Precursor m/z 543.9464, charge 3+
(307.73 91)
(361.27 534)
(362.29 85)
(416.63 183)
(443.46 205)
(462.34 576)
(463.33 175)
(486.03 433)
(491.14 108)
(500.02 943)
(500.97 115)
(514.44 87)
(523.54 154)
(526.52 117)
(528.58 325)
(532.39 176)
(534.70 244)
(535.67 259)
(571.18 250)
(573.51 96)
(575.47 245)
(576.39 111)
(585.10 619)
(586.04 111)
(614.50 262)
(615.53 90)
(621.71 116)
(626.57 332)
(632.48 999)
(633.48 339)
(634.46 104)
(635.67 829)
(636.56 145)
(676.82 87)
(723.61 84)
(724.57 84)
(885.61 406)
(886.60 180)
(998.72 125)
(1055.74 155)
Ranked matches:
  LDGHLGEYLGLTGER [0.90]
Formula: C71H112N20O24 | Error: +0.9 ppm | Share of listed intensity explained: 72% | Bond coverage: 5 of 14 | Precursor neutral mass: 1628.817 Da | Order not shown by the fragments: L1-Y8, G13-R15
Annotation: 361.27 y3, 362.29 y3 isotope, 443.46 b8²⁺, 462.34 y4, 463.33 y4 isotope, 491.14 b9-H2O²⁺, 500.02 b9²⁺, 528.58 b10²⁺, 575.47 y5, 576.39 y5 isotope, 585.10 b11²⁺, 614.50 y6-H2O, 615.53 y6-H2O isotope, 626.57 b12-H2O²⁺, 632.48 y6, 633.48 y6 isotope, 635.67 b12²⁺, 885.61 b8, 886.60 b8 isotope, 998.72 b9, 1055.74 b10

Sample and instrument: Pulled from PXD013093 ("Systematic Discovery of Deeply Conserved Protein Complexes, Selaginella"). Source organism: Selaginella moellendorffii. The sample: run type: fraction series; material: green tissue; extract: native protein extract, size exclusion chromatography; fraction: SEC fraction 26. The protease here was trypsin. Which instrument? Orbitrap Fusion Lumos. Expect fragment mass errors of up to 0.5 m/z.